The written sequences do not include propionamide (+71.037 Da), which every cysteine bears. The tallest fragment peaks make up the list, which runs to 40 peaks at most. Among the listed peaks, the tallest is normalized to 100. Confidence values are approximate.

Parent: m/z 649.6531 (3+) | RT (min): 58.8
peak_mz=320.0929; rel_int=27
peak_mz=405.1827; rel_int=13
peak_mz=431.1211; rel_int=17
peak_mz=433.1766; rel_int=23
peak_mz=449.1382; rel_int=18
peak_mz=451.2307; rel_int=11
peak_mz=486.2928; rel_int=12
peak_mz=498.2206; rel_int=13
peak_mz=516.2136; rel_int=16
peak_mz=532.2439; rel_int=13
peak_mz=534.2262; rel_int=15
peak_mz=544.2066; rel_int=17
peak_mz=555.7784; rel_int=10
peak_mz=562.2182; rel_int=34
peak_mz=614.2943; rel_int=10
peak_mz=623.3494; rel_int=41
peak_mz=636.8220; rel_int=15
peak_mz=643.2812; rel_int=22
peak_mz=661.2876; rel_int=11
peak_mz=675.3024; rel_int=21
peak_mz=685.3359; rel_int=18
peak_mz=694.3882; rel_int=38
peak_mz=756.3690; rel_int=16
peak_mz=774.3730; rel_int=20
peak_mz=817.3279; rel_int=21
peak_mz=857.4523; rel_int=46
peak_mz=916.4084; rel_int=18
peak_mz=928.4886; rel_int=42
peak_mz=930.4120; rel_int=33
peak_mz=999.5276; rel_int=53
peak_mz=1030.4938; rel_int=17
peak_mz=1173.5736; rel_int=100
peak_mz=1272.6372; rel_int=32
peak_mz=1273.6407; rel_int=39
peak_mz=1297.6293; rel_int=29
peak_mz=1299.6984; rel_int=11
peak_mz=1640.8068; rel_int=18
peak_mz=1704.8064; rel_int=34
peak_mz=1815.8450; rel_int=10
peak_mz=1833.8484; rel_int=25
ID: IEGDM[+15.9949]IVCAAYAHELPK (near certain, 99%)
Modified residues: oxidation on M5
Formula: C85H135N21O27S2
Error: +5.0 ppm
Intensity explained: 73%
Backbone bonds with an ion: 11 of 16
Species: Homo sapiens
Precursor neutral mass: 1945.937 Da
Residues whose order the peaks leave open: G3-M5, E14-K17
What each peak is: 320.0929: internal GDM[+15.9949], 433.1766: internal GDM[+15.9949]I, 451.2307: internal AHEL, 486.2928: y4, 498.2206: b5-CH4SO, 534.2262: a5, 544.2066: b5-H2O, 562.2182: b5, 623.3494: y5, 636.8220: y11++, 675.3024: b6, 694.3882: y6, 774.3730: b7, 857.4523: y7, 928.4886: y8, 930.4120: b8-H2O, 999.5276: y9, 1173.5736: y10, 1272.6372: y11, 1273.6407: y11 13C, 1640.8068: y15-CH4SO, 1704.8064: y15, 1815.8450: y16-H2O, 1833.8484: y16

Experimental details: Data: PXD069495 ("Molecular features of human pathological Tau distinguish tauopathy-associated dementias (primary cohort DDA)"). Material from Homo sapiens was analysed. Sample details: material: cerebral cortex; clinical group: Alzheimer disease; extract: sarkosyl-insoluble fraction. Protein cleavage by trypsin. Spectra were acquired on timsTOF Pro.